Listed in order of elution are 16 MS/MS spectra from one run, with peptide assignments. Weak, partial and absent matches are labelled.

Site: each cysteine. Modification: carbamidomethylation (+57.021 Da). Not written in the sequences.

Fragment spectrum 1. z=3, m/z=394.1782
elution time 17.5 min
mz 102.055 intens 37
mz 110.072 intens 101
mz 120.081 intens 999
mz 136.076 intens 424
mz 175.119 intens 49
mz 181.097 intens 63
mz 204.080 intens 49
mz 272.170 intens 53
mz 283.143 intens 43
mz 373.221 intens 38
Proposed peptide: FYCAEHTPR (confidence 90%)
Mods: only the fixed ones | Calculated monoisotopic mass: 1179.5131 Da | Precursor error: -0.3 ppm | Explained intensity: 94% | Order not fixed by the main ion series: F1-H6
Identified fragments:
120.081,immonium F
136.076,immonium Y
110.072,immonium H
272.170,y2
175.119,y1
283.143,a2
373.221,y3
102.055,immonium E

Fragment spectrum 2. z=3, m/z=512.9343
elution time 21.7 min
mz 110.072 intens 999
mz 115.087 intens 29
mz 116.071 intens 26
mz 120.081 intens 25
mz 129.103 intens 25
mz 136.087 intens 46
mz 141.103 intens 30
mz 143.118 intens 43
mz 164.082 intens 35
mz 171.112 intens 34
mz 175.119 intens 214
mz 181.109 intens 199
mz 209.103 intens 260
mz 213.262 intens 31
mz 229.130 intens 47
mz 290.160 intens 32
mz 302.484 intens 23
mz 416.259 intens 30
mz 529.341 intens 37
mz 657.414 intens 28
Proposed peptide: HAVDDADRQIAVAR (confidence 90%)
Mods: none | Calculated monoisotopic mass: 1535.7805 Da | Precursor error: +0.4 ppm | Explained intensity: 88% | Order not fixed by the main ion series: H1-A2, V3-R8, A11-A13
Identified fragments:
110.072,immonium H
209.103,b2
175.119,y1
181.109,a2
229.130,y2-NH3
143.118,internal-AV-CO
529.341,y5
171.112,internal-AV
290.160,b3-H2O
416.259,y4
657.414,y6

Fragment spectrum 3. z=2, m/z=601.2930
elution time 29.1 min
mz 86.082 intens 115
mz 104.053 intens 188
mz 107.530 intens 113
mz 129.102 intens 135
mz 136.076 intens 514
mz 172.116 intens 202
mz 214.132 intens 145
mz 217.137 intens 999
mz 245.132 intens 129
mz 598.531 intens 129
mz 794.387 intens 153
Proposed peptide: MLYATTSASEK (confidence 60%)
Identified fragments:
217.137,a2
136.076,immonium Y
104.053,immonium M
794.387,y8
129.102,y1-H2O
245.132,b2

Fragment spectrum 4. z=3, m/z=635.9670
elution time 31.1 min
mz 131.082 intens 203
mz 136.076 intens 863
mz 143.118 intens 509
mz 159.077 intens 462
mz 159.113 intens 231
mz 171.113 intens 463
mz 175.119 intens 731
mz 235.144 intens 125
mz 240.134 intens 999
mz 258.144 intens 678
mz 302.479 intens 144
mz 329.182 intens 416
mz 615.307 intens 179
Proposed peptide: ASVAVYADQDRDAMHTR (confidence 90%)
Mods: none | Calculated monoisotopic mass: 1904.8799 Da | Precursor error: -0.4 ppm | Explained intensity: 92% | Order not fixed by the main ion series: A1-S2, V5-D12, A13-T16
Identified fragments:
240.134,b3-H2O
136.076,immonium Y
175.119,y1
258.144,b3
143.118,internal-VA-CO
171.113,internal-VA
159.077,b2
329.182,b4
131.082,a2
615.307,y5

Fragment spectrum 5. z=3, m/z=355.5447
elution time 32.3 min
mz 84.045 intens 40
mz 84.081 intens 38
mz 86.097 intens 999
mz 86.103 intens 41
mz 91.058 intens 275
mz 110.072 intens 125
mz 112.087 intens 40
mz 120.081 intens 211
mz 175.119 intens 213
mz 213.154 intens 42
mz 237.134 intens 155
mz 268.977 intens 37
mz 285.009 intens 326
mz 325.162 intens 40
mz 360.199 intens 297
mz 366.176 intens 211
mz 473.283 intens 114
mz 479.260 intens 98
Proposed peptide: VHELLIGQR (confidence 99%)
Mods: none | Calculated monoisotopic mass: 1063.6138 Da | Precursor error: -1.5 ppm | Explained intensity: 69% | Order not fixed by the main ion series: V1-H2, G7-Q8
Identified fragments:
86.097,immonium L/I
360.199,y3
175.119,y1
366.176,b3
237.134,b2
110.072,immonium H
473.283,y4
479.260,b4
84.045,immonium E-H2O
112.087,immonium R-NH3

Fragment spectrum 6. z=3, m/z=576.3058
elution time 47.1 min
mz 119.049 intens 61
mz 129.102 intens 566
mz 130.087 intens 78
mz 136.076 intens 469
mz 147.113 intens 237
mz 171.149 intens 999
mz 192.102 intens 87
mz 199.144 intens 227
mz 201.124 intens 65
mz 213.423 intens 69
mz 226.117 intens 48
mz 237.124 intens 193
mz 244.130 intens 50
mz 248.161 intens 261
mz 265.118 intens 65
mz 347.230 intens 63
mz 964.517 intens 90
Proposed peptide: VVYTGDKGFEGNIVTK (confidence 90%)
Mods: none | Calculated monoisotopic mass: 1725.8938 Da | Precursor error: +1.1 ppm | Explained intensity: 93% | Order not fixed by the main ion series: Y3-K7, G8-I13
Identified fragments:
171.149,a2
129.102,y1-H2O
136.076,immonium Y
248.161,y2
147.113,y1
199.144,b2
237.124,internal-YT-CO
964.517,y9
130.087,y1-NH3
265.118,internal-YT
201.124,internal-VT
347.230,y3
244.130,internal-DK

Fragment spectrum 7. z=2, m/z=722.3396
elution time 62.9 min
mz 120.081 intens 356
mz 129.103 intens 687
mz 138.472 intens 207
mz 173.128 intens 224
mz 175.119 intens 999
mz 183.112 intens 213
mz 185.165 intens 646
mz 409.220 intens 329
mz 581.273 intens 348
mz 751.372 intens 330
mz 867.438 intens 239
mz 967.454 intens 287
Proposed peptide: ISEFTDAVGDAYR (confidence 90%)
Mods: none | Calculated monoisotopic mass: 1442.6678 Da | Precursor error: -2.2 ppm | Explained intensity: 63% | Order not fixed by the main ion series: I1-F4, T5-D6, A7-V8, G9-D10, A11-Y12
Identified fragments:
175.119,y1
120.081,immonium F
581.273,y5
751.372,y7
409.220,y3
967.454,y9
173.128,a2
183.112,b2-H2O

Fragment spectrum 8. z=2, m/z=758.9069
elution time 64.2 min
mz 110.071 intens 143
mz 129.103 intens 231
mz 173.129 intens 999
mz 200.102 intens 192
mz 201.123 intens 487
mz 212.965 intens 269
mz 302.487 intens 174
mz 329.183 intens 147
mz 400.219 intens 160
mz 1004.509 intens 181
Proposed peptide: SLQAIDATCPLVTK (confidence 90%)
Mods: only the fixed ones | Calculated monoisotopic mass: 1515.7967 Da | Precursor error: +1.7 ppm | Explained intensity: 80% | Order not fixed by the main ion series: S1-L2, D6-K14
Identified fragments:
173.129,a2
201.123,b2
129.103,y1-H2O
200.102,internal-QA
1004.509,y9
400.219,b4
329.183,b3

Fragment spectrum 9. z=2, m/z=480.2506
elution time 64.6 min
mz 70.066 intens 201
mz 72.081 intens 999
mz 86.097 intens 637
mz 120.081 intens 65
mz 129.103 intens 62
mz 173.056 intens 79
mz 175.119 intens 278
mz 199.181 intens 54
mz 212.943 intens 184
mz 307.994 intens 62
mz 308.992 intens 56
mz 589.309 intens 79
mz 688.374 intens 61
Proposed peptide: DGVVWIDR (confidence 99%)
Mods: none | Calculated monoisotopic mass: 958.4872 Da | Precursor error: -0.6 ppm | Explained intensity: 76% | Order not fixed by the main ion series: D1-G2, W5-D7
Identified fragments:
72.081,immonium V
86.097,immonium L/I
175.119,y1
589.309,y4
173.056,b2
688.374,y5

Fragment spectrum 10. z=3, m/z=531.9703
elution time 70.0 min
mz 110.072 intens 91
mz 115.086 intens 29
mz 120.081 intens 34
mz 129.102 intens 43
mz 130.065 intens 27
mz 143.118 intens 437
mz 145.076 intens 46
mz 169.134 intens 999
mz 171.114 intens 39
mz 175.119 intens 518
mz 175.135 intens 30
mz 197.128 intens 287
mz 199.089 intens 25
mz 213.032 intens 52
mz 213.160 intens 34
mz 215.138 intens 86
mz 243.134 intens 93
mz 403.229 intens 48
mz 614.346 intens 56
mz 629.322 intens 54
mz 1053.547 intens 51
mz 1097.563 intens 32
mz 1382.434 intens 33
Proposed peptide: GIPVLEVTRPELDR (confidence 90%)
Mods: none | Calculated monoisotopic mass: 1592.8886 Da | Precursor error: +0.3 ppm | Explained intensity: 38% | Order not fixed by the main ion series: G1-I2, P3-V4, L5-R9, P10-E11, L12-D13
Identified fragments:
175.119,y1
143.118,a2
614.346,y10(2+)
629.322,y5
403.229,y3
171.114,b2
1097.563,y9-NH3

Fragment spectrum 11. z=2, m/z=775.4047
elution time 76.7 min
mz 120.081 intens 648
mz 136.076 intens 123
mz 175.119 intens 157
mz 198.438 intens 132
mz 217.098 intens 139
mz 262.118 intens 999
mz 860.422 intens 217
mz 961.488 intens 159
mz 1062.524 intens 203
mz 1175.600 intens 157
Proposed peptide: FNILTTPEYGPAAR (confidence 90%)
Mods: none | Calculated monoisotopic mass: 1548.7936 Da | Precursor error: +0.8 ppm | Explained intensity: 91% | Order not fixed by the main ion series: F1-N2, P7-A13
Identified fragments:
262.118,b2
120.081,immonium F
860.422,y8
1062.524,y10
961.488,y9
175.119,y1
1175.600,y11
136.076,immonium Y

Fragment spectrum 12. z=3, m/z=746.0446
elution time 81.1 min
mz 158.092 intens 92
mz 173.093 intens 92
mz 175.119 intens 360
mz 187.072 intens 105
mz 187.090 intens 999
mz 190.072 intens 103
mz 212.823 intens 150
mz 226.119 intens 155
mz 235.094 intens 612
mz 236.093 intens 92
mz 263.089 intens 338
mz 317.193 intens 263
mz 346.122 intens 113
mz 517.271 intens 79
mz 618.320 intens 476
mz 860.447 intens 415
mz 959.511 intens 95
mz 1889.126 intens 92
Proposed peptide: MMTAVGRPQFSAVLETAEAAR (confidence 90%)
Mods: none | Calculated monoisotopic mass: 2235.1140 Da | Precursor error: -0.9 ppm | Explained intensity: 67% | Protein match: GMP reductase (guaB1, A0A2T7WXU0) | Order not fixed by the main ion series: T3-A12, L14-E15, A17-E18
Identified fragments:
235.094,a2
618.320,y6
860.447,y8
175.119,y1
263.089,b2
317.193,y3
226.119,internal-PQ
346.122,b3-H2O
959.511,y9
173.093,internal-TA
158.092,y1-NH3
517.271,y5

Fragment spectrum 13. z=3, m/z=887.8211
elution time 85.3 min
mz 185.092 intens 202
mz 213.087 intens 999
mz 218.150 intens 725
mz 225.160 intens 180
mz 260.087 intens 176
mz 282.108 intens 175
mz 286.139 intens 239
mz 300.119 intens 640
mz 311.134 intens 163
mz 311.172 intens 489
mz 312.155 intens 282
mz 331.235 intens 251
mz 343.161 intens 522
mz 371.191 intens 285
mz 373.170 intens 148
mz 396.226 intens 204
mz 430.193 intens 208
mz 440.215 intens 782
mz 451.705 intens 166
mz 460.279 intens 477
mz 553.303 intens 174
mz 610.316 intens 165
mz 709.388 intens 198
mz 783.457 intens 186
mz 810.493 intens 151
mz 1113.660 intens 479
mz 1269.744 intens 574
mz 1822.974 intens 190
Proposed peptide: VGLGDSPDVPVNEIGVGKQQLVEIAK (confidence 60%)
Identified fragments:
440.215,internal-PVNE
218.150,y2
300.119,internal-DSP
1269.744,y12
343.161,internal-VNE
311.172,internal-PVN
1113.660,y10
460.279,y4
312.155,internal-PDV
331.235,y3
286.139,internal-LGD
783.457,y7-NH3
260.087,internal-GDS
282.108,internal-DSP-H2O
553.303,internal-PVNEI
610.316,internal-PVNEIG
373.170,internal-LGDS

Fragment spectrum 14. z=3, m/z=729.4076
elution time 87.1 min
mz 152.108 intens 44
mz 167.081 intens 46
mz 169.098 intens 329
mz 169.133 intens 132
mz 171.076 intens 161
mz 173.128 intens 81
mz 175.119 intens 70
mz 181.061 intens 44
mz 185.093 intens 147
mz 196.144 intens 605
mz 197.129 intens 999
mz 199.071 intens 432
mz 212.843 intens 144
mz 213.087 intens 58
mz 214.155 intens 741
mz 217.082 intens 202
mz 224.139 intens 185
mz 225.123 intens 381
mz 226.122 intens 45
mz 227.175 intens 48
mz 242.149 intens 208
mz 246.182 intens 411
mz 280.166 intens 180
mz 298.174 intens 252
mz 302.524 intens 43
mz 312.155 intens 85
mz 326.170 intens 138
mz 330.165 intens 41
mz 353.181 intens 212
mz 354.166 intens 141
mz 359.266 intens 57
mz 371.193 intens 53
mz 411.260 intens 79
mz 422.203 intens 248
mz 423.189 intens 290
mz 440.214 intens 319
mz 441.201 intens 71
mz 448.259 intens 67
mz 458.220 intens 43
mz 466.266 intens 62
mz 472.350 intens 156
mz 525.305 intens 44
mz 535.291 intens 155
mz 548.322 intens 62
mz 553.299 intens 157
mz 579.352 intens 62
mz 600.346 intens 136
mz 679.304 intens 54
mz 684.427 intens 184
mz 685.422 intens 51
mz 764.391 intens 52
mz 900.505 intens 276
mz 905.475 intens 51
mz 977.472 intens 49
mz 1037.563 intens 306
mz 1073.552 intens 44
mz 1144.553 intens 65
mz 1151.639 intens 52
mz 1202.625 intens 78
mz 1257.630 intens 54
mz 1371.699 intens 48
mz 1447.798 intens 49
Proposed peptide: QIESIPAPSLLHSEPDLLVK (confidence 99%)
Mods: none | Calculated monoisotopic mass: 2185.1994 Da | Precursor error: +0.7 ppm | Explained intensity: 49% | Order not fixed by the main ion series: Q1-I2, I5-A7, P8-L11, S13-E14, P15-D16, V19-K20
Identified fragments:
214.155,a2
246.182,y2
225.123,b2-NH3
440.214,b4-H2O
1037.563,y9
900.505,y8
298.174,internal-SIP
353.181,b3-H2O
242.149,b2
224.139,b2-H2O
684.427,y6
280.166,internal-SIP-H2O
553.299,b5-H2O
472.350,y4
354.166,b3-NH3
326.170,internal-PDL
312.155,internal-IES-H2O
411.260,internal-PSLL
441.201,b4-NH3
466.266,internal-PAPSL
579.352,internal-PAPSLL
548.322,internal-PSLLH
359.266,y3
371.193,b3
905.475,b9-H2O
1447.798,y13
458.220,b4
330.165,internal-IES

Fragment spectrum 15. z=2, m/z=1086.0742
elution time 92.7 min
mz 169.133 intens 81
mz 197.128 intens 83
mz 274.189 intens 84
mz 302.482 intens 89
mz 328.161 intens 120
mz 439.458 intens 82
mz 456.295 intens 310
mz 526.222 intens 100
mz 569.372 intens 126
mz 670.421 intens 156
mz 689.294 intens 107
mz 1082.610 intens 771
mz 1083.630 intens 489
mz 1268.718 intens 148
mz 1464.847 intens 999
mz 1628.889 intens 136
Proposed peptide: TDAAGGAYPVSVPVTDTIPALR (confidence 90%)
Mods: none | Calculated monoisotopic mass: 2170.1270 Da | Precursor error: +3.2 ppm | Explained intensity: 74% | Order not fixed by the main ion series: T1-Y8, P9-V10, S11-V12, P13-D16, P19-R22
Identified fragments:
1464.847,y14
1082.610,y10
456.295,y4
670.421,y6
1268.718,y12
569.372,y5
689.294,b8-H2O
526.222,b7-H2O
197.128,internal-PV
169.133,internal-PV-CO

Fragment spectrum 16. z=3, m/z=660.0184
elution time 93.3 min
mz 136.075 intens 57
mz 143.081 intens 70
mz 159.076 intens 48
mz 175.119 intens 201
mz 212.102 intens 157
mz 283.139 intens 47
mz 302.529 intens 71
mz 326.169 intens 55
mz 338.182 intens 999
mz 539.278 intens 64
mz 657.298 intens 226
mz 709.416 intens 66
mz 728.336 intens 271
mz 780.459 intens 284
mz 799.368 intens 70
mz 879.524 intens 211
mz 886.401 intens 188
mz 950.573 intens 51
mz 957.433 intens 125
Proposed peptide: KLPLDAAAVAAASAAGFDYR (confidence 99%)
Mods: none | Calculated monoisotopic mass: 1977.0320 Da | Precursor error: +0.7 ppm | Explained intensity: 92% | Order not fixed by the main ion series: K1-A7, G16-D18
Identified fragments:
338.182,y2
780.459,b8
728.336,y6
657.298,y5
879.524,b9
175.119,y1
886.401,y8
957.433,y9
799.368,y7
143.081,internal-AA
709.416,b7
539.278,internal-PLDAAA
136.075,immonium Y
326.169,internal-PLD
950.573,b10
159.076,internal-AS

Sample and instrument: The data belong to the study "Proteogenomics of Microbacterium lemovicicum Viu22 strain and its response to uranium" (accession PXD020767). Sample species: Microbacterium sp. LEw-1055. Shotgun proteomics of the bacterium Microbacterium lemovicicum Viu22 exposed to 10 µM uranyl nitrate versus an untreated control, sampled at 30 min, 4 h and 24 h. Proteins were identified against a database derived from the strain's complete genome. Experimental condition: strain: Viu22. enzyme=trypsin. Recorded on Q Exactive HF.